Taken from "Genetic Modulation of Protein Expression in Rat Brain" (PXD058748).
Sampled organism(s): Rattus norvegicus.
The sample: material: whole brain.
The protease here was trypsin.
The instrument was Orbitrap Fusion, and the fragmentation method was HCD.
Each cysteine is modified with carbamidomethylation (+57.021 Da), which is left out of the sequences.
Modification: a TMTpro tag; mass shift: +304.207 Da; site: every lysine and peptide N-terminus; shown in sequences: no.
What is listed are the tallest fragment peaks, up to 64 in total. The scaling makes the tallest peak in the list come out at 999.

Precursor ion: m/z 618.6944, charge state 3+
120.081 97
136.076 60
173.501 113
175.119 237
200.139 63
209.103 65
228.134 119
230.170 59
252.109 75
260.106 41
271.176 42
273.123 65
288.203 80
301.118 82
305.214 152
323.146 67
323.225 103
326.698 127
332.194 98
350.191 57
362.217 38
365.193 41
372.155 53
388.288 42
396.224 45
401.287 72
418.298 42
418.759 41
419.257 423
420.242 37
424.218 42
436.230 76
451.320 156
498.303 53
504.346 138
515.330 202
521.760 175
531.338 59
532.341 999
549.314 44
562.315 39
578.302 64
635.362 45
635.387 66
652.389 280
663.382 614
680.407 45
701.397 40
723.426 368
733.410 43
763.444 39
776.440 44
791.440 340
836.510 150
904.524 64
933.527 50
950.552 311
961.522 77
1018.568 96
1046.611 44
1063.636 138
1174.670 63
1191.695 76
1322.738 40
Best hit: NLMQLNLAHNILR
Estimated probability: 99%
Mods: only the fixed ones
Chemical formula: C75[13C]7H141N23[15N]2O21S
Precursor mass error: -0.9 ppm
Explained intensity: 77%
Cleavages seen: 12 of 12
Species: Rattus norvegicus
Stretches of unproven order: none
Marked peaks:
120.081 97 none
136.076 60 none
173.501 113 none
175.119 237 y1
200.139 63 internal LN-CO
209.103 65 internal AH
228.134 119 internal LN
230.170 59 none
252.109 75 internal HN
260.106 41 internal MQ
271.176 42 y2-NH3
273.123 65 none
288.203 80 y2
301.118 82 none
305.214 152 intact tag
323.146 67 internal AHN
323.225 103 none
326.698 127 y5^2
332.194 98 none
350.191 57 none
362.217 38 y6^2
365.193 41 internal HNI
372.155 53 none
388.288 42 none
396.224 45 none
401.287 72 y3
418.298 42 none
418.759 41 y7^2
419.257 423 b1
420.242 37 none
424.218 42 none
436.230 76 internal NLAH
451.320 156 none
498.303 53 y4-NH3
504.346 138 a2
515.330 202 y4
521.760 175 none
531.338 59 none
532.341 999 b2
549.314 44 none
562.315 39 none
578.302 64 none
635.362 45 y5-NH3
635.387 66 a3
652.389 280 y5
663.382 614 b3
680.407 45 none
701.397 40 none
723.426 368 y6
733.410 43 none
763.444 39 a4
776.440 44 none
791.440 340 b4
836.510 150 y7
904.524 64 b5
933.527 50 y8-NH3
950.552 311 y8
961.522 77 none
1018.568 96 b6
1046.611 44 y9-NH3
1063.636 138 y9
1174.670 63 y10-NH3
1191.695 76 y10
1322.738 40 y11